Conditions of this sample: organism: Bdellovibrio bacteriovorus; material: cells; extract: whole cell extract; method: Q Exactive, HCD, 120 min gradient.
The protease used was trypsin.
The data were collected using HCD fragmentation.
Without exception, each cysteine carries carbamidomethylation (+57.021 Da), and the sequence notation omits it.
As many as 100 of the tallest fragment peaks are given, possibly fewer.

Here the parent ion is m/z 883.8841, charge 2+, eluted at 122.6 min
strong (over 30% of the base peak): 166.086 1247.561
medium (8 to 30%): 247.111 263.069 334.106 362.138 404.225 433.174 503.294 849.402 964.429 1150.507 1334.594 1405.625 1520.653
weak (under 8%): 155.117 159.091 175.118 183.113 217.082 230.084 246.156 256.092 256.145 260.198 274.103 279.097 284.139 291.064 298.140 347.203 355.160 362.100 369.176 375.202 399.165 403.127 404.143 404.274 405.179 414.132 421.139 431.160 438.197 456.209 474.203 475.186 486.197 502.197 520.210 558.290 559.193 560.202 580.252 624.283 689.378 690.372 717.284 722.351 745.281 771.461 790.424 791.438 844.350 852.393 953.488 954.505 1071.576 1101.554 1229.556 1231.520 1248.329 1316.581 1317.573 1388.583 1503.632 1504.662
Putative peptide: VM(+15.99)DASPWDCWVGTAR, 99%
Calculated monoisotopic mass: 1765.7552 Da | Matched intensity: 79% | From protein: N-acetyltransferase domain-containing protein (Bd2465, Q6MKD4) | Precursor neutral mass: 1765.754 Da | Residues the ladder does not order: V1-M2
Annotation: 159.091 = immonium W, 175.118 = y1, 183.113 = b2-CH4SO, 246.156 = y2, 247.111 = b2, 256.092 = internal DAS-H2O, 256.145 = internal PW-CO, 263.069 = internal M(+15.99)D, 274.103 = internal DAS, 284.139 = internal PW, 298.140 = b3-CH4SO, 334.106 = internal M(+15.99)DA, 347.203 = y3, 362.138 = b3, 369.176 = b4-CH4SO, 399.165 = internal PWD, 404.225 = y4, 405.179 = a4, 421.139 = internal M(+15.99)DAS, 433.174 = b4, 456.209 = b5-CH4SO, 474.203 = y8-NH3^2, 486.197 = internal SPWD, 502.197 = b5-H2O, 503.294 = y5, 520.210 = b5, 559.193 = internal PWDC, 624.283 = y10^2, 689.378 = y6, 849.402 = y7, 964.429 = y8, 1150.507 = y9, 1229.556 = y10-H2O, 1247.561 = y10, 1316.581 = y11-H2O, 1317.573 = y11-NH3, 1334.594 = y11, 1405.625 = y12, 1520.653 = y13